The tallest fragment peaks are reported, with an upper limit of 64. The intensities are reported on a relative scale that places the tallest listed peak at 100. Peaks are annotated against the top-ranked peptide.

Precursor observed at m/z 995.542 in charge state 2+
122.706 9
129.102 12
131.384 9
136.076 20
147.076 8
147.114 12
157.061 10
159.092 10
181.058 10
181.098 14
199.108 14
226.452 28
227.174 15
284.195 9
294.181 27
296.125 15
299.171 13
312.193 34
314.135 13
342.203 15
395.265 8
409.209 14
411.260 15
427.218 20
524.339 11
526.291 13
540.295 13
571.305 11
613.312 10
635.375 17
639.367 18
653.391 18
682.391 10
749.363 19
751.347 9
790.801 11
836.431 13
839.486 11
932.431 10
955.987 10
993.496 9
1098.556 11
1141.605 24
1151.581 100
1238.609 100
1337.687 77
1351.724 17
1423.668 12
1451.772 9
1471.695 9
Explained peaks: y1 (147.114), y7 (836.431), y10 (1151.581), y11 (1238.609), y12 (1337.687), b2 (227.174), b3 (342.203), b5 (540.295), b6 (653.391), b8 (839.486), y1-H2O (129.102), b6-H2O (635.375), int PT-H2O (181.098), int PT (199.108), int PTI-H2O (294.181), int DPT-H2O (296.125), int PTI (312.193), int DPT (314.135), int PTIV (411.260), int LDPT (427.218)
Shortlist: {"LLDPTIVSPAFTQFQQGK": "fairly high, 90%"}
PTMs: none | Formula: C92H144N22O27 | Monoisotopic mass: 1989.0571 Da | Explained intensity: 60% | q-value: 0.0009 | Precursor neutral mass: 1989.069 Da

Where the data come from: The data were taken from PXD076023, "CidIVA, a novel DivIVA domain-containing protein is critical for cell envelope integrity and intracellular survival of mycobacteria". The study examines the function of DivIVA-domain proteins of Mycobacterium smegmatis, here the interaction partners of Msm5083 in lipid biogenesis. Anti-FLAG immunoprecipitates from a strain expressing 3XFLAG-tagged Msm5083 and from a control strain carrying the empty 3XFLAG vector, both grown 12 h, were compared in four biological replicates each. Conditions of this sample: organism: Mycobacterium smegmatis; material: cell lysate immunoprecipitate; treatment: anti-FLAG pull-down; time: 12 h growth. The enzyme used for digestion was trypsin. For these measurements the instrument was orbitrap and fragmentation was done by HCD.